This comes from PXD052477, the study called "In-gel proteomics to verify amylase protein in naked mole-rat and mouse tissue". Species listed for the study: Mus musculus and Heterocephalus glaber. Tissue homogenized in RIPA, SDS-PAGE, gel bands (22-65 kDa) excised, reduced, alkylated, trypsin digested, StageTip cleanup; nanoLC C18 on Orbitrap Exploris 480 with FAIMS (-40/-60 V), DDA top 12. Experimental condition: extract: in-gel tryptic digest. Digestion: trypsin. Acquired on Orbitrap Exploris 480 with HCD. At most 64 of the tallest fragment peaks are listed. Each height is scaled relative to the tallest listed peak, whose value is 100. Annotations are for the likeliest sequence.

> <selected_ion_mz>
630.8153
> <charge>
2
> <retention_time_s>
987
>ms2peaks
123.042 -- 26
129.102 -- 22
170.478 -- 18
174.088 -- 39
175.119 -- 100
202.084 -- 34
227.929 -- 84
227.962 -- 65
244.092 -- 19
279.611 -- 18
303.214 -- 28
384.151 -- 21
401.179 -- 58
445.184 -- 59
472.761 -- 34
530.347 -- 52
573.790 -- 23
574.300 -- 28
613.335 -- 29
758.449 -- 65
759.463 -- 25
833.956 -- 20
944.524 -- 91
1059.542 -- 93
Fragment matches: 174.088 -> a2; 175.119 -> y1; 202.084 -> b2; 303.214 -> y2; 472.761 -> y8++; 530.347 -> y4; 573.790 -> y10++; 758.449 -> y6; 944.524 -> y8; 1059.542 -> y9
Best candidate: NSDGEEVNLKR (prob. 99%)
Mods: none; Elemental formula: C50H85N17O21; Theoretical neutral mass: 1259.6106 Da; Error: +4.3 ppm; Neutral mass: 1259.616 Da; Residues whose order the peaks leave open: G4-E5, E6-V7, N8-L9